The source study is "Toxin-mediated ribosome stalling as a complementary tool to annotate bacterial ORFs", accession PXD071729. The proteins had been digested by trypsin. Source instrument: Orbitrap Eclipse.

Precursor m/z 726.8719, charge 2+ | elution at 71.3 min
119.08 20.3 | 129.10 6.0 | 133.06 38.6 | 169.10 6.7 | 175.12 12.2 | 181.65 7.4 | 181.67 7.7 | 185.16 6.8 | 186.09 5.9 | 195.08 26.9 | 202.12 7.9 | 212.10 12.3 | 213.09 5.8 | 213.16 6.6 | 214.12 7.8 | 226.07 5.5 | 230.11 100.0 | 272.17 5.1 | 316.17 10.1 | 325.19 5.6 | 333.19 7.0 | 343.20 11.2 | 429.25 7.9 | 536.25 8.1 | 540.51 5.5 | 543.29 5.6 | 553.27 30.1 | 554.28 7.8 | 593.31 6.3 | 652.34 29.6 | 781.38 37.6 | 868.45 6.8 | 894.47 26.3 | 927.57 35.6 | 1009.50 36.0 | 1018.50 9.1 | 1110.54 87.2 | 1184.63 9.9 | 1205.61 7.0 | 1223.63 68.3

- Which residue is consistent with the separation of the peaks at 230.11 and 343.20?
  Measured gap 113.09 versus residue mass 113.08: a match to leucine or isoleucine (L/I).

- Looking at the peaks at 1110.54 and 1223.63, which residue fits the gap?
  The gap is 113.09, which matches leucine or isoleucine (L/I), residue mass 113.08.

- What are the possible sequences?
  TQITDLEVGYSAR (0.99)

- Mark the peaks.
    175.12 y(1)
  333.19 y(3)
  553.27 y(5)
  652.34 y(6)
  781.38 y(7)
  894.47 y(8)
  1009.50 y(9)
  1110.54 y(10)
  1223.63 y(11)
  230.11 b(2)
  343.20 b(3)
  536.25 y(5)-NH3
  1205.61 y(11)-H2O
  212.10 b(2)-H2O
  213.09 b(2)-NH3
  325.19 b(3)-H2O
  202.12 a(2)

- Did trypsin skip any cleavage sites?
  Zero.